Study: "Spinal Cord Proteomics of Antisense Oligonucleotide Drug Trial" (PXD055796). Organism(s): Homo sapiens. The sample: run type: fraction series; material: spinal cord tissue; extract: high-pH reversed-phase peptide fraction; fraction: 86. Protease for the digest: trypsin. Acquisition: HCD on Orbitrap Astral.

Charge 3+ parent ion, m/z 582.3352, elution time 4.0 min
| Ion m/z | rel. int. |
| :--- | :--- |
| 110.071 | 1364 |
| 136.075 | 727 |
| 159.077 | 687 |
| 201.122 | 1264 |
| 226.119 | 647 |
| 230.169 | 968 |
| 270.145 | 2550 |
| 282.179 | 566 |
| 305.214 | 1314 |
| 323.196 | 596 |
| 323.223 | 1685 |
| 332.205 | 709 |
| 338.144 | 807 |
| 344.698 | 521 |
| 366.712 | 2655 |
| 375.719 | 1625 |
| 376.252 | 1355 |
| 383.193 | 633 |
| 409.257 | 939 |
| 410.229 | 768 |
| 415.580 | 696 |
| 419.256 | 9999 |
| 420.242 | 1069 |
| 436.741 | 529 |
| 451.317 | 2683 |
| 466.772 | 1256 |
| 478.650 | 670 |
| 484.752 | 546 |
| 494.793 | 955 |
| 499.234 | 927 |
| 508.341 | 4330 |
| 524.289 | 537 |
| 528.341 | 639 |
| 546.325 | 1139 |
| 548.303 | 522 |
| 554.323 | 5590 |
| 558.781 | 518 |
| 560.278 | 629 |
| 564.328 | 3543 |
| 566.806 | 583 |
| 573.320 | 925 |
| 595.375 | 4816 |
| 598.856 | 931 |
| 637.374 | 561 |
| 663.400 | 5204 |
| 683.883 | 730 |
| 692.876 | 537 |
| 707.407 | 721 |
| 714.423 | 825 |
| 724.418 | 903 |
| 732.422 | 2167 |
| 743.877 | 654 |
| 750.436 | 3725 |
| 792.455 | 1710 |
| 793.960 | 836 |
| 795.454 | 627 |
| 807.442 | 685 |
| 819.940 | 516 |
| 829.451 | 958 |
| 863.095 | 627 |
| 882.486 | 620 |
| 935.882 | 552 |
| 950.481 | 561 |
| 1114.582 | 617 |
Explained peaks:
y1 +K(+304.21): 451.32
y2 +G: 508.34
y3 +S: 595.38
y4 +E: 724.42
y5 +A: 795.45
y6 +S: 882.49
b1 +(+304.21)-A: 376.25
b3 +ST: 564.33
b4 +V: 663.40
b5 +S: 750.44
b3-H2O: 546.33
b5-H2O: 732.42
intact tag: 305.21
Match: (+304.21)-ASTVSLSAESGK(+304.21) (very high, 99%)
Formula: C62[13C]14H131N15[15N]4O26; Monoisotopic mass: 1743.9864 Da; Precursor mass error: -1.5 ppm; Matched intensity: 36%; Bonds covered: 10 of 11; Source protein: NADH dehydrogenase [ubiquinone] flavoprotein 3, mitochondrial (NDUFV3, P56181); Protein's organism: Homo sapiens; Order taken from the database: S2-T3